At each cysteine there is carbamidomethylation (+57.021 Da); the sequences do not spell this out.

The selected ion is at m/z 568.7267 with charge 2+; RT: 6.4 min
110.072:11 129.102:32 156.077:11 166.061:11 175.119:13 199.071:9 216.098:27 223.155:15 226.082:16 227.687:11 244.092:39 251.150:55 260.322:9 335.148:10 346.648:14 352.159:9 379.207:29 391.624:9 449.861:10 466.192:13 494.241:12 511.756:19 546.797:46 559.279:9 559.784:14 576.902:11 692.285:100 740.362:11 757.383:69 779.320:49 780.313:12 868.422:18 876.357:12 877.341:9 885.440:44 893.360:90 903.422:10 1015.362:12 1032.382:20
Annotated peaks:
- 175.119: y1
- 335.148: y2
- 466.192: y3
- 692.285: y5
- 346.648: y5++
- 779.320: y6
- 893.360: y7
- 244.092: b2
- 226.082: b2-H2O
- 216.098: a2
Rank 1: NENSPEMCR
Conf.: 99%
Modifications: only the fixed ones
Elemental formula: C42H69N15O18S2
Monoisotopic mass: 1135.4386 Da
Precursor error: +0.2 ppm
Share of listed intensity explained: 40%
Bonds covered: 6 of 8
Species: Homo sapiens
Observed mass: 1135.439 Da
Stretches of unproven order: N1-E2, P5-E6

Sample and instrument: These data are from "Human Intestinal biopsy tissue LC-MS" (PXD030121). The sample originates from Homo sapiens. Recorded for this sample: material: colon biopsy tissue; clinical group: severe ulcerative colitis; treatment: none (no infliximab history). Enzyme: trypsin. The peptide ions were fragmented by HCD; the mass spectrometer was Orbitrap Exploris 480.